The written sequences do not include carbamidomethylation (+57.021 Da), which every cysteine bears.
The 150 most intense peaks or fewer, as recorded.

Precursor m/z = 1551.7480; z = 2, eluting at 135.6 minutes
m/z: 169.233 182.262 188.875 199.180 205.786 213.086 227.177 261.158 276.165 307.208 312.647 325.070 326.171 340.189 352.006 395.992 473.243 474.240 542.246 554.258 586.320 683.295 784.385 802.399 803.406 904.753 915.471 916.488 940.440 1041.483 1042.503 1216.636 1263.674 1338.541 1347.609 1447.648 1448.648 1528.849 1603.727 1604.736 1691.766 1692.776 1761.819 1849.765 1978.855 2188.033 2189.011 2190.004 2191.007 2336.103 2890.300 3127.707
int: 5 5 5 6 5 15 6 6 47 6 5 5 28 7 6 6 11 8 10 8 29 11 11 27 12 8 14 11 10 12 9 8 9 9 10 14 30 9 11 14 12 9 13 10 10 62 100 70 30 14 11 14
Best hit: LITDPDLFPLESASGVTSSMTGTVEYDTR - 0.75; alternatively LITDPDFLPLESASGVTSSMTGTVEYDTR - 0.15
Neutral mass: 3101.481 Da
What each peak is (top candidate): 199.180 a(2), 227.177 b(2), 276.165 y(2), 326.171 PDL internal, 340.189 PLE internal, 473.243 PDLF internal, 554.258 y(4), 683.295 y(5), 915.471 b(8), 940.440 y(8), 1041.483 y(9), 1447.648 y(13), 1603.727 y(15), 1604.736 y(15) isotope, 1761.819 y(17), 2188.033 y(21)

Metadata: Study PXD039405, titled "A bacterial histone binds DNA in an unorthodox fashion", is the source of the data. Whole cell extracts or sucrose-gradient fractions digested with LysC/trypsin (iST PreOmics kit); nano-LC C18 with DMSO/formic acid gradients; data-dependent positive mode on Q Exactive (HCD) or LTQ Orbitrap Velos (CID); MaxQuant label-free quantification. Digestion enzyme: trypsin. How were the ions fragmented? By HCD.